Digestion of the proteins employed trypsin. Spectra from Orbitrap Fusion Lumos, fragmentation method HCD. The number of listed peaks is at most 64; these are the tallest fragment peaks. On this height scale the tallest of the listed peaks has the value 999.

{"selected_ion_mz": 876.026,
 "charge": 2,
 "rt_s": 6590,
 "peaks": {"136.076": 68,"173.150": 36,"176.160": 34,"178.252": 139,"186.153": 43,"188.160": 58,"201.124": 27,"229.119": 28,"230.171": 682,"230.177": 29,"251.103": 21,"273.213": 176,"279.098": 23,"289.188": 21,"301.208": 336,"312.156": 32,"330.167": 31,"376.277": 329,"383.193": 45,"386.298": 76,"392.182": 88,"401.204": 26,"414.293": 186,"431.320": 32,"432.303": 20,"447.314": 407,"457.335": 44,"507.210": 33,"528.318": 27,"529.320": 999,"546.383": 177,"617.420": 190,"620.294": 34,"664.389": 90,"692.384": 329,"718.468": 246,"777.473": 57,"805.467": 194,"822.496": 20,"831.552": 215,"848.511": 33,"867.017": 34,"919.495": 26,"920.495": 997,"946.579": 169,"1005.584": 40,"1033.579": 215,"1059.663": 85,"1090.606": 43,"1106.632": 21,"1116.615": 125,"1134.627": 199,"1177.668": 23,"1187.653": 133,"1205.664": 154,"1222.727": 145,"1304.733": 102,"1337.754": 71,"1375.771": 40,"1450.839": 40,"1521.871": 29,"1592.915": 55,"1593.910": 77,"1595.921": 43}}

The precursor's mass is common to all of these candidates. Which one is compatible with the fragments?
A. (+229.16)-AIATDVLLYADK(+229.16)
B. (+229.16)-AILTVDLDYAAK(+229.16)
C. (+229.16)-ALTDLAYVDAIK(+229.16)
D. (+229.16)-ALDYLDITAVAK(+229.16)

Chosen: D ((+229.16)-ALDYLDITAVAK(+229.16)). Ion types: b and y; matched: 6 for A, 8 for B, 6 for C and 22 for D.

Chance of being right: 99%
Matched peaks: y_1 at 376.28 | y_2 at 447.31 | y_3 at 546.38 | y_4 at 617.42 | y_5 at 718.47 | y_6 at 831.55 | y_7 at 946.58 | y_8 at 1059.66 | y_9 at 1222.73 | y_10 at 1337.75 | y_11 at 1450.84 | b_1 at 301.21 | b_2 at 414.29 | b_3 at 529.32 | b_4 at 692.38 | b_5 at 805.47 | b_6 at 920.50 | b_7 at 1033.58 | b_8 at 1134.63 | b_9 at 1205.66 | b_10 at 1304.73 | b_11 at 1375.77 | b_8-H2O at 1116.62 | b_9-H2O at 1187.65 | a_1 at 273.21 | a_2 at 386.30 | a_4 at 664.39 | a_5 at 777.47 | a_7 at 1005.58 | a_8 at 1106.63 | a_9 at 1177.67 | precursor-H2O²⁺ at 867.02 | internal-LD-CO at 201.12 | internal-LD at 229.12 | internal-DY-CO at 251.10 | internal-DY at 279.10 | internal-DIT-H2O at 312.16 | internal-DIT at 330.17 | internal-LDY at 392.18 | internal-DITA at 401.20 | internal-DYLD at 507.21 | Imm-Y at 136.08 | intact tag at 230.17